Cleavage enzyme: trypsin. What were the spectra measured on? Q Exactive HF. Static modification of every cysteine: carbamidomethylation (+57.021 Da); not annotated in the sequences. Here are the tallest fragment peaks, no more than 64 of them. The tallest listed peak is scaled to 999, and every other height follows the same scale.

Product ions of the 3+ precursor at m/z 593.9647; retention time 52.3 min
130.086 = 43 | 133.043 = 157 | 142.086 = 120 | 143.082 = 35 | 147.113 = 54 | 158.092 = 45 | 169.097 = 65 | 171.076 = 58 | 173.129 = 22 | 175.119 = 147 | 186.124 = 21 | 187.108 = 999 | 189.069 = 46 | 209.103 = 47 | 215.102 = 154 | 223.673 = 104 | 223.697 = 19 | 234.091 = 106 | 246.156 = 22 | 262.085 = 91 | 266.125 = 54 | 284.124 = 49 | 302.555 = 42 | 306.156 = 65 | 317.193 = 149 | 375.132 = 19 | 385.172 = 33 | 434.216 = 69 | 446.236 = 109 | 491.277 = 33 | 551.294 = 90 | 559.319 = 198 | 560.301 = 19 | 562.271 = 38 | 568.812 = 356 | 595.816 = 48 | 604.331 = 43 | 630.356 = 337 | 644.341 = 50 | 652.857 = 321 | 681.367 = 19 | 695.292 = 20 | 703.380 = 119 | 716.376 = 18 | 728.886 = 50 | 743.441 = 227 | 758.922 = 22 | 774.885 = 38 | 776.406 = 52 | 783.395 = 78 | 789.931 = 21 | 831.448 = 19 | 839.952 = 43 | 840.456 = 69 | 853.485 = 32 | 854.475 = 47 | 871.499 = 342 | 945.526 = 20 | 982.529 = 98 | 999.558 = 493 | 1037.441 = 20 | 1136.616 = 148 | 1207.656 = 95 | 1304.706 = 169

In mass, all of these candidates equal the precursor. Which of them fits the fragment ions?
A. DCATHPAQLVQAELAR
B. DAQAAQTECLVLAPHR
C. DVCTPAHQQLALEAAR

C, i.e. DVCTPAHQQLALEAAR. Counting the matched b and y ions gives 3 for A, 1 for B and 20 for C.

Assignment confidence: 0.99
Annotated peaks: 133.043 = imm C(cam) | 143.082 = internal AA | 158.092 = y1-NH3 | 169.097 = internal PA | 175.119 = y1 | 187.108 = a2 | 209.103 = internal AH | 215.102 = b2 | 234.091 = internal CT-CO | 246.156 = y2 | 262.085 = internal CT | 266.125 = internal HQ | 306.156 = internal PAH | 317.193 = y3 | 375.132 = b3 | 434.216 = internal PAHQ | 446.236 = y4 | 491.277 = y9-H2O^2 | 559.319 = y5 | 560.301 = y10-NH3^2 | 562.271 = internal PAHQQ | 568.812 = y10^2 | 595.816 = y11-NH3^2 | 604.331 = y11^2 | 630.356 = y6 | 644.341 = y12-NH3^2 | 652.857 = y12^2 | 703.380 = y13^2 | 743.441 = y7 | 774.885 = y14-NH3^2 | 783.395 = y14^2 | 853.485 = y8-H2O | 854.475 = y8-NH3 | 871.499 = y8 | 982.529 = y9-NH3 | 999.558 = y9 | 1037.441 = b9 | 1136.616 = y10 | 1207.656 = y11 | 1304.706 = y12